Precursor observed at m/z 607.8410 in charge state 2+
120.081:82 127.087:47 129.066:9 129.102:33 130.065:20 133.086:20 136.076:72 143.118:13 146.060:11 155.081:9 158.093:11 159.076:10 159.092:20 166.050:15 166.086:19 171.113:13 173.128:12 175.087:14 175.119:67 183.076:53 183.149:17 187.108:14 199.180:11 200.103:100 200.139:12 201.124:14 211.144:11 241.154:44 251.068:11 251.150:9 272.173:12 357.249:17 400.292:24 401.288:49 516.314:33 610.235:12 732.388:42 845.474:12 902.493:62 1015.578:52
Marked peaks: y1+ +R at 175.119, y3+ +LI at 401.288, y4+ +D at 516.314, y6+ +TD at 732.388, y7+ +I at 845.474, y8+ +G at 902.493, y9+ +L at 1015.578, b2+ +AQ at 200.103, y1-NH3+ at 158.093, b2-NH3+ at 183.076, internal LG-CO at 143.118, internal LG at 171.113
Possible peptides:
#1 AQLGITDDLIR (confidence 0.99)
Mods: none | Precursor mass error: +0.7 ppm | Intensity explained: 46% | Protein: cystathionine gamma-lyase (PTSG_08968, F2ULU1) | Taxon: Salpingoeca rosetta

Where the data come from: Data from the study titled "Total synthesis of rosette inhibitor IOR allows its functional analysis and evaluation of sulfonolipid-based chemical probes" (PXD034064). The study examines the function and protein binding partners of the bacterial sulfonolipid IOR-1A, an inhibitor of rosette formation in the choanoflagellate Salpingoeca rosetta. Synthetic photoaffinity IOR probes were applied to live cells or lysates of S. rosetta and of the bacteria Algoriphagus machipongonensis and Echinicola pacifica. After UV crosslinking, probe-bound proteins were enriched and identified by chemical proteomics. Enzyme used for proteolysis: trypsin.